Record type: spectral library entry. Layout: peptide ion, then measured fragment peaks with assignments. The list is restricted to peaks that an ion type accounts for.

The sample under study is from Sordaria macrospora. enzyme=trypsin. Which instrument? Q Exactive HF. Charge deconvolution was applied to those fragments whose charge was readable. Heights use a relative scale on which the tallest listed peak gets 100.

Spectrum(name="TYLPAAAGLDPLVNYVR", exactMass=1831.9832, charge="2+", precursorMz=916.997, mz_array=np.array([136.076,141.102,169.098,175.119,183.150,211.145,237.124,240.135,265.119,286.140,311.172,368.194,378.203,481.279,551.296,860.501,975.528,1088.617,1145.633,1287.708,1358.746,1455.798,1568.888]), intensity_array=np.array([4,6,15,8,4,5,34,25,39,6,15,7,5,7,10,100,24,9,39,17,8,58,6]), ann=["immonium Y","int PA-CO","int PA","y1","int LP-CO","int LP","a2","int PAA","b2","int GLD","int PAAA","int PAAAG","b3","int PAAAGL","y4","y7","y8","y9","y10","y12","y13","y14","y15"])
Confidence: 99%

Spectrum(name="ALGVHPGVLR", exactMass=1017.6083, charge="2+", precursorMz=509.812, mz_array=np.array([72.082,86.097,110.072,157.134,158.093,175.120,185.129,242.151,294.156,478.279,541.347,678.405,834.497,947.582,1018.615]), intensity_array=np.array([30,100,83,35,6,35,21,24,9,10,97,67,42,11,27]), ann=["immonium V","immonium L/I","immonium H","a2","y1-NH3","y1","b2","b3","int GVH","b5","y5","y6","y8","y9","precursor"])
Confidence: 99%

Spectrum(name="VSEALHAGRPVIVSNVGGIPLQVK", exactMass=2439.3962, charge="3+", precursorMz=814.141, mz_array=np.array([183.149,187.108,201.087,211.145,228.171,246.182,288.120,298.140,316.150,339.203,356.232,357.217,374.242,387.188,401.205,438.272,584.378,609.337,637.328,708.370,708.906,754.487,811.507,843.973,844.469,910.575,921.500,1089.621,1111.655,1117.614,1202.701,1210.713,1230.698,1329.771,1398.792,1512.835,1530.843,1629.909,1733.048,1743.955,1804.086,1829.046,1857.039,1924.109,1941.142,2054.232,2341.339]), intensity_array=np.array([8,8,13,9,8,13,16,11,8,47,7,8,10,22,8,14,100,11,19,11,9,11,69,9,14,13,12,8,20,29,10,9,59,50,10,31,62,47,38,89,57,22,55,9,98,23,15]), ann=["int IP-CO","b2","int EA","int IP","y2-H2O","y2","int SEA","b3-H2O","b3","int PLQ","y3-H2O","y3-NH3","y3","b4","int SEAL","int PLQV","y5","a6","b6","b7","b14²⁺","y7","y8","b17²⁺","b17²⁺ 13C","y9","b9","a11","y11","b11","a12","y12","b12","b13","b14-H2O","b15-H2O","b15","b16","y17","b18","y18","a19","b19","y19-NH3","y19","y20","y23"])
Confidence: 99%